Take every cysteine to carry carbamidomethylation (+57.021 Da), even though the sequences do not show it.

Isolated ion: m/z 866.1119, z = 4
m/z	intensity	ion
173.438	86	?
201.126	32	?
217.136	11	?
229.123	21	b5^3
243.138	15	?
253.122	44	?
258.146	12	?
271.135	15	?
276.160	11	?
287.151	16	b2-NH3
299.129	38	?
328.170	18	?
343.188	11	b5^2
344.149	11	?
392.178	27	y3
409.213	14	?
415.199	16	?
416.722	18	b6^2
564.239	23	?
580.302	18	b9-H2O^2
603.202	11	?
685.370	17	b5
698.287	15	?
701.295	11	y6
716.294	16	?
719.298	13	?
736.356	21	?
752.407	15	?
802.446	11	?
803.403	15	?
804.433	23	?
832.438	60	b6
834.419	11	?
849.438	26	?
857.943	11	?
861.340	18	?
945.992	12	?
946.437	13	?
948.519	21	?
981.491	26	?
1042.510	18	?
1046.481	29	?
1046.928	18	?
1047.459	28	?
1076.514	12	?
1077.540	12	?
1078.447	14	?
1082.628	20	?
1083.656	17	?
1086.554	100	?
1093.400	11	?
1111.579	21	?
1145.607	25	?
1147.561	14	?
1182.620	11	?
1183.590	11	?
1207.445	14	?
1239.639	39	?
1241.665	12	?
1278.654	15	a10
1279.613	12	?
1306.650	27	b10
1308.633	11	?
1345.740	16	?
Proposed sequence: FRPHFFPFTEPSAEM(+15.99)DVECM(+15.99)ICHGDGCR (prob. 60%)
Observed mass: 3460.418 Da

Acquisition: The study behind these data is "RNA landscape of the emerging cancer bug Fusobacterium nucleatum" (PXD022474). Origin (species): Fusobacterium nucleatum subsp. nucleatum ATCC 23726. Experimental condition: strain: ATCC 23726. Cleaved with trypsin. Spectra were recorded on Orbitrap Fusion using HCD fragmentation.